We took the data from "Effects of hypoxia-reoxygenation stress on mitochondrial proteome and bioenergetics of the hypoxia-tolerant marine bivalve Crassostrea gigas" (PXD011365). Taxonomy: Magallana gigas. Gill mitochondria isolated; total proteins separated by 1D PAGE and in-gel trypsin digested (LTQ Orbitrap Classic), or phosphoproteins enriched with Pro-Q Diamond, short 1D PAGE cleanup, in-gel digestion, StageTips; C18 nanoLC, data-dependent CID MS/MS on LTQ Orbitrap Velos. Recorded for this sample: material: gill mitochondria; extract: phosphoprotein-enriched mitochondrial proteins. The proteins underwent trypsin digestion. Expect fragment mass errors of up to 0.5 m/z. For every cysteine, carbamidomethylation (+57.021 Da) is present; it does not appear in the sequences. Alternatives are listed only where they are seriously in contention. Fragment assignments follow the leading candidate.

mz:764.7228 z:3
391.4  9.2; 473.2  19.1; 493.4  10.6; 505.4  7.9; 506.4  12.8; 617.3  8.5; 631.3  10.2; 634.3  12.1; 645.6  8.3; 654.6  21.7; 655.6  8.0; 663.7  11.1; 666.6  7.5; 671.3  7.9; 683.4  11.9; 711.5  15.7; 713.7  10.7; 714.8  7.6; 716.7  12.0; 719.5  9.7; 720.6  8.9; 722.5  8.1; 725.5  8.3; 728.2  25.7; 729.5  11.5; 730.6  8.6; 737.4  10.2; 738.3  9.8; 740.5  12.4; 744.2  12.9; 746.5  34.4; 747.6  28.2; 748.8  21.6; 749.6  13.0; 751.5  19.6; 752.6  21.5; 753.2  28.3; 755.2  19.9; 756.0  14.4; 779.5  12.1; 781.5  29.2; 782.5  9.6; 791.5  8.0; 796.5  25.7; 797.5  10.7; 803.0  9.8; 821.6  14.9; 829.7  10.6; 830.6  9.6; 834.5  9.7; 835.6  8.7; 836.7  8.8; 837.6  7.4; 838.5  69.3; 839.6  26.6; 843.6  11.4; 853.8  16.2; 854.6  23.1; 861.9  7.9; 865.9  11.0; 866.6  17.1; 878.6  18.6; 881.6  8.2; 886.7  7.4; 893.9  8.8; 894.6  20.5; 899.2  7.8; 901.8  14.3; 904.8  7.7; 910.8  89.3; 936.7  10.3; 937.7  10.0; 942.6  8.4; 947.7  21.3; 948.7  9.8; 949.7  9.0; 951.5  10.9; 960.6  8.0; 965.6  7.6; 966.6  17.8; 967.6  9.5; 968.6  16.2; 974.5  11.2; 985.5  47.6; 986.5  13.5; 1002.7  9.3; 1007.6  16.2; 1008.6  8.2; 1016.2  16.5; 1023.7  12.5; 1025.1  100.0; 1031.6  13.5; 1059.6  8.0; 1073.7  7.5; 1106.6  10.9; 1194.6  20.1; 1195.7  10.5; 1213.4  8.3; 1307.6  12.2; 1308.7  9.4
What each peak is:
ion	m/z
y4	505.4
y5 +E	634.3
y6 +F	781.5
y7 +G	838.5
y8 +F	985.5
y15^2	861.9
y16^2 +P	910.8
y17^2 +Q	974.5
y18^2 +N	1031.6
b4	473.2
b6 +PI	683.4
b9 +IGL	966.6
b11 +LD	1194.6
b12 +I	1307.6
b12^2	654.6
b13^2 +F	728.2
b16^2 +GFE	894.6
b18^2 +NF	1025.1
b19^2 +P	1073.7
y5-NH3	617.3
y17-H2O^2	965.6
y3 or y6^2	391.4
b7 or y14-H2O^2	796.5
y6 isotope	782.5
y7 isotope	839.6
b9 isotope	967.6
y8 isotope	986.5
b11 isotope	1195.7
b12 isotope	1308.7
Best candidate: DDNQPIIGLLDIFGFENFPK 0.99
Calculated monoisotopic mass: 2291.1474 Da
Error: -0.4 ppm
Matched intensity: 43%
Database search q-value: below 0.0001
Source protein: non-specific serine/threonine protein kinase (CGI_10007692, K1P7T4)
Organism: Magallana gigas